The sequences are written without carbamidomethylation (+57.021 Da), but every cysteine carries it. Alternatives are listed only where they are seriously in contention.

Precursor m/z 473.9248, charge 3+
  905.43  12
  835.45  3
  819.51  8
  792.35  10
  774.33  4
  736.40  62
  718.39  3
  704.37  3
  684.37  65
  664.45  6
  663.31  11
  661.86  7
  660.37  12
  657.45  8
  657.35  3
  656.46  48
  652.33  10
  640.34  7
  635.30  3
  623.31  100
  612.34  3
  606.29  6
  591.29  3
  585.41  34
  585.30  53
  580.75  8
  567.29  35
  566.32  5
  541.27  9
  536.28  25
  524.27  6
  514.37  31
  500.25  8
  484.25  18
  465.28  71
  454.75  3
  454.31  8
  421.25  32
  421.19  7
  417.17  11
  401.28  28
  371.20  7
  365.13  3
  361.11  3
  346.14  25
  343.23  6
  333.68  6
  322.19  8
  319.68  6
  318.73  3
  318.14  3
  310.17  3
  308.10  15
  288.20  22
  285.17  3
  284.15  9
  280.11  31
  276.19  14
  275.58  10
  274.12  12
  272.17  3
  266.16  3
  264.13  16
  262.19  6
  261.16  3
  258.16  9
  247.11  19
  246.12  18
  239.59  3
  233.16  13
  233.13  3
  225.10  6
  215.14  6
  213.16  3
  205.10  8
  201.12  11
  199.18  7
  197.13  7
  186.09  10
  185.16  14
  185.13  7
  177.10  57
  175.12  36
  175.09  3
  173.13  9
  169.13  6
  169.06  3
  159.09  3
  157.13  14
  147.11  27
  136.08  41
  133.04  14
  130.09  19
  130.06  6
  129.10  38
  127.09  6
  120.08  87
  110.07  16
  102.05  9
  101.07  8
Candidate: RTPETVISDVFR - 99%
Molecular formula: C62H102N18O20
Precursor error: +0.6 ppm
Intensity explained: 36%
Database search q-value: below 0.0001
Protein match: Uncharacterized protein (A0A7M7Q3P4)
Observed mass: 1418.753 Da
Order not shown by the fragments: R1-T2, P3-E4
Peak assignments:
175.12 → y1
322.19 → y2
421.25 → y3
536.28 → y4
623.31 → y5
736.40 → y6
258.16 → b2
484.25 → b4
585.30 → b5
684.37 → b6
606.29 → y5-NH3
718.39 → y6-H2O
567.29 → b5-H2O
284.15 → b5-H2O++
333.68 → b6-H2O++
102.05 → imm E
120.08 → imm F
Probably mixed in: GFCFLEYESHK (3+, m/z 472.88): y1 147.11, b2 205.10, b3 365.13, y3 371.20, y4 500.25, y5 663.31, y6 792.35

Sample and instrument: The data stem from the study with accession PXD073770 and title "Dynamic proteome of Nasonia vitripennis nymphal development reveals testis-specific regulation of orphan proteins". The sample was prepared from Nasonia vitripennis. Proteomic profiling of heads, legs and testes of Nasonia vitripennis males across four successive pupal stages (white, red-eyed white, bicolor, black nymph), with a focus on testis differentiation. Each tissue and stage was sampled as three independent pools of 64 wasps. Cleaved with trypsin. For these measurements the instrument was Q Exactive HF.